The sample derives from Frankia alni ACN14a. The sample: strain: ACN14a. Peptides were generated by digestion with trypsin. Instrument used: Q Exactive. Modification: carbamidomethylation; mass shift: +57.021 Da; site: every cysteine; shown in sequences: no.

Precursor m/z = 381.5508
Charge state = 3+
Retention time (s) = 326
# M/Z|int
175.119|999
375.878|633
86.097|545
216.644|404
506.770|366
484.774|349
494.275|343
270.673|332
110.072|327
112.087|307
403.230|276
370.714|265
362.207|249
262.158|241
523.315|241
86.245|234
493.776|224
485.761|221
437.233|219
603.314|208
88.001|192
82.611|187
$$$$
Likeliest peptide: LRNRAEVER [95%]
Modifications: none; Error: -0.9 ppm; Explained intensity: 68%; Backbone bonds with an ion: 4 of 8; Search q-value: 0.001; Protein's organism: Frankia alni; Neutral mass: 1141.631 Da
Peak annotations:
immonium L/I: 86.097
immonium R-NH3: 112.087
y(1): 175.119
b(4)-NH3^2: 262.158
b(4)^2: 270.673
b(6)^2: 370.714
precursor-NH3^3: 375.878
y(3): 403.230
y(7)^2: 437.233
b(8)^2: 484.774
y(8)-NH3^2: 506.770
b(4)-NH3: 523.315
y(5): 603.314